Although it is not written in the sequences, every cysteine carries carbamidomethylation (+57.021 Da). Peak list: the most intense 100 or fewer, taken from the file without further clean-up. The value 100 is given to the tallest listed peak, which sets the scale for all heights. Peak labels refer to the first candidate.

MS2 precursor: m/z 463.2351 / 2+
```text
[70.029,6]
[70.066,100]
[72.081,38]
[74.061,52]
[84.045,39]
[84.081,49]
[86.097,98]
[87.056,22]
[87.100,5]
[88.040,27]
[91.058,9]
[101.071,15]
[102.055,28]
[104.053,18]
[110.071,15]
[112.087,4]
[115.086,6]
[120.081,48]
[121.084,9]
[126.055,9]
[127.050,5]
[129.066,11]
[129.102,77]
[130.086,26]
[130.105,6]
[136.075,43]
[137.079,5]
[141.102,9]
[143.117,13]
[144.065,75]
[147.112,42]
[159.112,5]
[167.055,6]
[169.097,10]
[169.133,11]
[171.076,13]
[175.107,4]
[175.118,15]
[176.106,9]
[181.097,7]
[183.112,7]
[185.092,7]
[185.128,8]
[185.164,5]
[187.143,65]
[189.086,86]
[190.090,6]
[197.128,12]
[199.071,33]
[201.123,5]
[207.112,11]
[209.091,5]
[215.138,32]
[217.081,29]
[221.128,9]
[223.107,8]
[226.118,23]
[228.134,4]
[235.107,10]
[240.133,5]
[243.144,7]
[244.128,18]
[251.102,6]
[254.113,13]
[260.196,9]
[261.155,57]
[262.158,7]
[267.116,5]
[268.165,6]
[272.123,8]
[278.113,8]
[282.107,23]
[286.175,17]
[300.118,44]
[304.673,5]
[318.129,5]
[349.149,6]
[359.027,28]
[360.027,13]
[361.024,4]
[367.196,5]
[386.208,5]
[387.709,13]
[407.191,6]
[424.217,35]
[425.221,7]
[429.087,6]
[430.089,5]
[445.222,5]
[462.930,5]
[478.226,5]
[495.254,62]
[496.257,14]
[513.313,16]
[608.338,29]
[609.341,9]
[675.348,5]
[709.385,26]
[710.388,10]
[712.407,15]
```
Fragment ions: {"147.112": "y1", "261.155": "y2", "424.217": "y3", "495.254": "y4", "608.338": "y5", "304.673": "y5^2", "709.385": "y6", "217.081": "b2", "318.129": "b3", "129.102": "y1-H2O", "130.086": "y1-NH3", "243.144": "y2-H2O", "244.128": "y2-NH3", "407.191": "y3-NH3", "478.226": "y4-NH3", "199.071": "b2-H2O", "300.118": "b3-H2O", "88.040": "a1", "189.086": "a2", "268.165": "int TLA-H2O", "286.175": "int TLA", "349.149": "int AYN", "74.061": "immonium T", "84.081": "immonium K-NH3", "86.097": "immonium L/I", "87.056": "immonium N", "136.075": "immonium Y", "87.100": "immonium L/I iso1", "130.105": "y1-H2O iso1", "137.079": "immonium Y iso1", "190.090": "a2 iso1", "262.158": "y2 iso1", "425.221": "y3 iso1", "496.257": "y4 iso1", "609.341": "y5 iso1", "710.388": "y6 iso1"}
Sequence: DTTLAYNK, 99%
Modifications: none | Monoisotopic mass: 924.4553 Da | Precursor error: +0.4 ppm | Matched intensity: 51% | Protein match: Complement C1q-like protein 4 (LOC115589661, A0A671VX03) | Protein positions: 27-34

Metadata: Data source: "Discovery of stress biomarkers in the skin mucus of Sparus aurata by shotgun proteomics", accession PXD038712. The sample comes from Sparus aurata. Recorded for this sample: material: skin mucus; treatment: hypoxia. The digest was prepared with trypsin. The measurements were made on Q Exactive.